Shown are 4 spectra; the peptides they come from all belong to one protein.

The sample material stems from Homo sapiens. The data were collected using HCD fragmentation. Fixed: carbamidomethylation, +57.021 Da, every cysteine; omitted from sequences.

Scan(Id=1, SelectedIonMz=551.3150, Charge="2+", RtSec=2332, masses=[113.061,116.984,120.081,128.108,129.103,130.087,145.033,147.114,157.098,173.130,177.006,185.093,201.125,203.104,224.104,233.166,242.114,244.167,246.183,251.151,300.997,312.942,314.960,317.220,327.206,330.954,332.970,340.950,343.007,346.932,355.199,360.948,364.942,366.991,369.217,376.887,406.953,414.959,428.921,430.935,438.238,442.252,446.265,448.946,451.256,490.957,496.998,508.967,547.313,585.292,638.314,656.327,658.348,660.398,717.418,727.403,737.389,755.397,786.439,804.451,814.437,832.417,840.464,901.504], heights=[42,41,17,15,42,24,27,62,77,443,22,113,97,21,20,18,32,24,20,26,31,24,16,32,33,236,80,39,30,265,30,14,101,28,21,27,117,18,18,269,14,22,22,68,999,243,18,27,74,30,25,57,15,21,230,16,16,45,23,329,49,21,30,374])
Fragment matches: 147.114 y(1) +K, 246.183 y(2) +V, 317.220 y(3) +A, 446.265 y(4) +E, 547.313 y(5) +T, 660.398 y(6) +L, 717.418 y(7) +G, 804.451 y(8) +S, 901.504 y(9) +P, 451.256 y(9)++, 201.125 b(2) +SI, 129.103 y(1)-H2O, 130.087 y(1)-NH3, 786.439 y(8)-H2O, 442.252 y(9)-H2O++, 173.130 a(2), 157.098 int(PS-CO), 185.093 int(PS), 224.104 int(PSG-H2O), 242.114 int(PSG), 355.199 int(IPSG), 585.292 int(PSGLTE)
What it could be:
* SIPSGLTEAVK (confidence 0.99)

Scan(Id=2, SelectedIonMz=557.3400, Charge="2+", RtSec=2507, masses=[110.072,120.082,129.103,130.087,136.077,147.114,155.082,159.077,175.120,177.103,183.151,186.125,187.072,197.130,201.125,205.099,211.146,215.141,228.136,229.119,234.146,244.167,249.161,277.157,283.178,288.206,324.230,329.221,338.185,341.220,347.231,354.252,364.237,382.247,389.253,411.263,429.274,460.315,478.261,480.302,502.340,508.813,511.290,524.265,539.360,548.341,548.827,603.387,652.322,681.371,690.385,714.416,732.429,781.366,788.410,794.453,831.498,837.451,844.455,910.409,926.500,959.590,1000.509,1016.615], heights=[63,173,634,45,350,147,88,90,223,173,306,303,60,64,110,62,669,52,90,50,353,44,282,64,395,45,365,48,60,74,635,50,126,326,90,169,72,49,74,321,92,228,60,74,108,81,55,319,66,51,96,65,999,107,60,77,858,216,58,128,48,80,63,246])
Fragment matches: 175.120 y(1) +R, 288.206 y(2) +I, 389.253 y(3) +T, 502.340 y(4) +L, 603.387 y(5) +T, 732.429 y(6) +E, 831.498 y(7) +V, 959.590 y(8) +K, 480.302 y(8)++, 1016.615 y(9) +G, 508.813 y(9)++, 155.082 b(2) +PG, 283.178 b(3) +K, 382.247 b(4) +V, 511.290 b(5) +E, 714.416 y(6)-H2O, 364.237 b(4)-H2O, 354.252 a(4), 548.827 prec-NH3++, 429.274 int(TLTI)
What it could be:
* PGKVETLTIR (confidence 0.99)

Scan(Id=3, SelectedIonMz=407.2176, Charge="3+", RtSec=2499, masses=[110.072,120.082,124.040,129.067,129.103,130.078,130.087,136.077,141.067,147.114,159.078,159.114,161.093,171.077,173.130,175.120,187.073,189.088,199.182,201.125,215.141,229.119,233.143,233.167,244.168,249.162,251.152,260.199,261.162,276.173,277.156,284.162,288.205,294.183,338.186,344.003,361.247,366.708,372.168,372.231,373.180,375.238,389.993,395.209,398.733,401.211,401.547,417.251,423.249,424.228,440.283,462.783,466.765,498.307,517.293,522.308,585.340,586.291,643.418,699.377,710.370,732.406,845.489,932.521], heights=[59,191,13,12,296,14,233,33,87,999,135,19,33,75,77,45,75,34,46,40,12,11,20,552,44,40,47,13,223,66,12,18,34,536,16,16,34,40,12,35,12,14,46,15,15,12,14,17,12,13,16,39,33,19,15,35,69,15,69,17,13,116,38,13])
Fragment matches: 147.114 y(1) +K, 361.247 y(3) +LT, 498.307 y(4) +H, 585.340 y(5) +S, 732.406 y(6) +F, 366.708 y(6)++, 845.489 y(7) +L, 423.249 y(7)++, 932.521 y(8) +S, 466.765 y(8)++, 517.293 y(9)++ +T, 187.073 b(2) +GE, 129.103 y(1)-H2O, 130.087 y(1)-NH3, 284.162 y(5)-H2O++, 159.078 a(2), 401.211 prec-H2O+++, 401.547 prec-NH3+++, 161.093 int(TS-CO), 171.077 int(TS-H2O), 173.130 int(SL-CO), 189.088 int(TS), 201.125 int(SL), 215.141 int(LT), 233.167 int(LF-CO), 251.152 int(HL), 261.162 int(LF), 338.186 int(SHL), 372.168 int(FSH), 110.072 imm H, 120.082 imm F
What it could be:
* GETSLFSHLTK (confidence 0.98)

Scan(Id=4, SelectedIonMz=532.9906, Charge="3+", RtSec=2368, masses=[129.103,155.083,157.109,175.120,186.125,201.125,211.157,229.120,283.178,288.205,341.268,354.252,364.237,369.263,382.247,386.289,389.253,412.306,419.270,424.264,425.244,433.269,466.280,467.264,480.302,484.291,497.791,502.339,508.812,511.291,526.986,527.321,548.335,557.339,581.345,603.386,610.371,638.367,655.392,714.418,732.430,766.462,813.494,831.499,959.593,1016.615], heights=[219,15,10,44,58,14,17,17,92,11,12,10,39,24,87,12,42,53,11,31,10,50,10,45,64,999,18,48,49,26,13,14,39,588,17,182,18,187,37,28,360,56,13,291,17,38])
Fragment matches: 175.120 y(1) +R, 288.205 y(2) +I, 389.253 y(3) +T, 502.339 y(4) +L, 603.386 y(5) +T, 732.430 y(6) +E, 831.499 y(7) +V, 959.593 y(8) +K, 480.302 y(8)++, 1016.615 y(9) +G, 508.812 y(9)++, 557.339 y(10)++ +P, 369.263 b(3) +RVI, 484.291 b(4) +D, 581.345 b(5) +P, 638.367 b(6) +G, 766.462 b(7) +K, 433.269 b(8)++ +V, 497.791 b(9)++ +E, 157.109 y(1)-H2O, 186.125 y(3)-H2O++, 714.418 y(6)-H2O, 813.494 y(7)-H2O, 548.335 y(10)-H2O++, 466.280 b(4)-H2O, 467.264 b(4)-NH3, 424.264 b(8)-H2O++, 341.268 a(3), 610.371 a(6), 526.986 prec-H2O+++, 155.083 int(PG), 201.125 int(ID-CO), 229.120 int(ID), 283.178 int(PGK), 382.247 int(PGKV), 425.244 int(VIDP), 511.291 int(PGKVE), 527.321 prec-H2O+++ isotope
What it could be:
* RVIDPGKVETLTIR (confidence 0.99)

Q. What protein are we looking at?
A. Toll-like receptor 2 (TLR2, O60603).

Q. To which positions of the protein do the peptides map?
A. SIPSGLTEAVK (45-55), GETSLFSHLTK (140-150), RVIDPGKVETLTIR (302-315), PGKVETLTIR (306-315).

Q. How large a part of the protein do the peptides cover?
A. 5% coverage, from 36 of 784 residues.